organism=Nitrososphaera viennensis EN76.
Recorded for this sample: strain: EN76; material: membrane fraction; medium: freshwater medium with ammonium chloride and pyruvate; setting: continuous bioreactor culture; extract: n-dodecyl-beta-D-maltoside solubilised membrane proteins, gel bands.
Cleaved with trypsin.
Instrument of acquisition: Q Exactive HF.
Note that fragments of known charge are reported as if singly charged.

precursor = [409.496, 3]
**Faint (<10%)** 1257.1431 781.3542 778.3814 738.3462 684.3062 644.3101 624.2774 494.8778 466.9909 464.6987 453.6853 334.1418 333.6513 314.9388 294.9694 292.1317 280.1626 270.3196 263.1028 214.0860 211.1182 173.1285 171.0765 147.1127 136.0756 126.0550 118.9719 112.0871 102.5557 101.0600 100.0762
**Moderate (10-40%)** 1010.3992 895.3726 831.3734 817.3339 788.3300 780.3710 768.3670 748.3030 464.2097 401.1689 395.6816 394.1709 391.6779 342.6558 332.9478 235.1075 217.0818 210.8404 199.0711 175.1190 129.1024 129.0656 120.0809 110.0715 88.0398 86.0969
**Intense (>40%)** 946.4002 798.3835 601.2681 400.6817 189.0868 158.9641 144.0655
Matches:
  DTDFM(+15.99)HSSDR	99%
PTMs: oxidation on M5
Intensity explained: 40%
Observed mass: 1225.466 Da
Peak annotations:
m/z 175.1190: y1
m/z 464.2097: y4
m/z 601.2681: y5
m/z 748.3030: y6
m/z 895.3726: y7
m/z 1010.3992: y8
m/z 217.0818: b2
m/z 292.1317: y5-H2O(2+)
m/z 684.3062: y6-CH4SO
m/z 831.3734: y7-CH4SO
m/z 946.4002: y8-CH4SO
m/z 199.0711: b2-H2O
m/z 88.0398: a1
m/z 189.0868: a2
m/z 110.0715: immonium H
m/z 112.0871: immonium R-NH3
m/z 120.0809: immonium F